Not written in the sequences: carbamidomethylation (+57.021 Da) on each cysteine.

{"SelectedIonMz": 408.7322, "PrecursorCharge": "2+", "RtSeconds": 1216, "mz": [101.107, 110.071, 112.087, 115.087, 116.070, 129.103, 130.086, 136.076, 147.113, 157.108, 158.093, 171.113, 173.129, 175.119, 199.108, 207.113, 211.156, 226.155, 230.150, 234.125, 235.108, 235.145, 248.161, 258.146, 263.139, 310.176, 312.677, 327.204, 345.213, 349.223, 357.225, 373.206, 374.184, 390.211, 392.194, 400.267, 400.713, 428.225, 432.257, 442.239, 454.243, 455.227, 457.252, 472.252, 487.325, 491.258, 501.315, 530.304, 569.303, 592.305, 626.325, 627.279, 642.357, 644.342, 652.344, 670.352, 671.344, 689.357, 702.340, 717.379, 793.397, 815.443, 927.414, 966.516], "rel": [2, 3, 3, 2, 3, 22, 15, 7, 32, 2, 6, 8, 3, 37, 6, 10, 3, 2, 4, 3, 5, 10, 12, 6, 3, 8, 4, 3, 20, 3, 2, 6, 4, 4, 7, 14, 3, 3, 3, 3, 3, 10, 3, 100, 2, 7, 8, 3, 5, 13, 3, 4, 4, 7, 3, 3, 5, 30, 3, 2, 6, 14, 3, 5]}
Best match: RVTDPTK (probable, 95%)
Molecular formula: C34H61N11O12
Matched intensity: 45%
Bond coverage: 4 of 6
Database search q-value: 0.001
Precursor neutral mass: 815.450 Da
Residues whose order the peaks leave open: R1-T3
Fragment ions:
immonium K: 101.107
immonium R-NH3: 112.087
y1-H2O: 129.103
y1-NH3: 130.086
y1: 147.113
y2-H2O: 230.150
y2: 248.161
y3-H2O: 327.204
y3: 345.213
b3: 357.225
b4-H2O: 454.243
b4-NH3: 455.227
b4: 472.252
b5: 569.303
a6: 642.357
b6-H2O: 652.344
b6: 670.352
Looks chimeric with: KPTTGTGR, 2+, precursor 409.23. Ions: y1 175.119, b2 226.155, y4 390.211, y5 491.258, y6 592.305, y7 689.357

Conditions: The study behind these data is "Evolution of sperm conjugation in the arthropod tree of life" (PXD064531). Sample conditions: organism: Cuerna striata; material: spermatostyles (pooled from several males); extract: SDS-PAGE gel slice, in-gel tryptic digest; fraction: gel slice 2. Proteins were proteolysed with trypsin. Tandem mass spectra were obtained on Orbitrap Fusion Lumos.